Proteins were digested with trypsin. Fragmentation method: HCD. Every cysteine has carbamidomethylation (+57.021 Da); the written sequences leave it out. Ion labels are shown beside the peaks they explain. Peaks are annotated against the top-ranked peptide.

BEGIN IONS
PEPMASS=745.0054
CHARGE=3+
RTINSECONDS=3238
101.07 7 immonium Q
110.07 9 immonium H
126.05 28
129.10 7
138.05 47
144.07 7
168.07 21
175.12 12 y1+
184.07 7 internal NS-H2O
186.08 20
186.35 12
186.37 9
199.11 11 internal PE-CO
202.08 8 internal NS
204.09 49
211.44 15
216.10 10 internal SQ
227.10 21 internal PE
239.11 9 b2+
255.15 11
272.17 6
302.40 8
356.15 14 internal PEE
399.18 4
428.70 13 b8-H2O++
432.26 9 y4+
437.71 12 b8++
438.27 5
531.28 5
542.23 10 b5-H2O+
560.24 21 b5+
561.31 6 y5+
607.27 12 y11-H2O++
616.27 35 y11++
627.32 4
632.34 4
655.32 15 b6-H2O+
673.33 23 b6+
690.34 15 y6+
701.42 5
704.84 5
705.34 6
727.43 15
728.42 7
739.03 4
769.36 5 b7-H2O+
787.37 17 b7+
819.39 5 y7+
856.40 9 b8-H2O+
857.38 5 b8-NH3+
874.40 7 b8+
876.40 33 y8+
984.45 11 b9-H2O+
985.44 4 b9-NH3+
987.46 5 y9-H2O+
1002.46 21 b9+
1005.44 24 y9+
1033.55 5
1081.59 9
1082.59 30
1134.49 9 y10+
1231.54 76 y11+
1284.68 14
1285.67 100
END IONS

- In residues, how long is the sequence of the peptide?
  It contains 20 residues.

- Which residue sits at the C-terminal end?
  Arginine, i.e. R.

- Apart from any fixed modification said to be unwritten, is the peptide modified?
  No.

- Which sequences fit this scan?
  HTYGTINSQPEEGEEESGLR (confident, 99%)

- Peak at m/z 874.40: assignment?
  m/z 874.40 is identified as b8+, representing the first 8 residues (HTYGTINS), charge 1+.

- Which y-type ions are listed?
  y1, y4, y5, y6, y7, y8, y9, y10 and y11.

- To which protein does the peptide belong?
  Osmosensitive cation channel TMEM63C (Tmem63c, Q8CBX0, Mus musculus), residues 761 to 780.